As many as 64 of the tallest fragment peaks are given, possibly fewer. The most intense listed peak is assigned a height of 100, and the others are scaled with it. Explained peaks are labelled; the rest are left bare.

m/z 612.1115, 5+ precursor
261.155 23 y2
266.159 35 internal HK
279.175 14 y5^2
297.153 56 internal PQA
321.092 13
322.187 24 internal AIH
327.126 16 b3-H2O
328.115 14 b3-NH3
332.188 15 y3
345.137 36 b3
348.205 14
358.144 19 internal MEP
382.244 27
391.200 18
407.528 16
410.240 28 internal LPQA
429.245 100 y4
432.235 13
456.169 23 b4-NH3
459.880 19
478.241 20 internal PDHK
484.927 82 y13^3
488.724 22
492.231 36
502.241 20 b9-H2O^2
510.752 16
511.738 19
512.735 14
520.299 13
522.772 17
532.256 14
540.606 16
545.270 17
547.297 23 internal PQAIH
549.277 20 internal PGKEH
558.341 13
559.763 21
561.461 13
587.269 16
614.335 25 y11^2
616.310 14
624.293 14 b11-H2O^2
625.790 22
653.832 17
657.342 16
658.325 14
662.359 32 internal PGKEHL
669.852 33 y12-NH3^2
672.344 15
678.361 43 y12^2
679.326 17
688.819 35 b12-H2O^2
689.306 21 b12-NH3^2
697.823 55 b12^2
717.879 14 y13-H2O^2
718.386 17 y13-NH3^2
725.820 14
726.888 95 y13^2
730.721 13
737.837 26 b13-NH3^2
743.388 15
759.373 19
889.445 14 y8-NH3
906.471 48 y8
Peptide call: QDTQPGKEHLMEPLPQAIHPDHKPANK - 0.90
Modified residues: none | Precursor error: -2.8 ppm | Matched intensity: 66% | Protein match: NADPH-dependent aldehyde reductase 1, chloroplastic-like (LOC101505375, A0A1S2YP40) | Position in protein: 13-39

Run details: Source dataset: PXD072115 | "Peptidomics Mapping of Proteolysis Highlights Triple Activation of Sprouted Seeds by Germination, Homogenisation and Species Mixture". MS instrument: timsTOF Pro.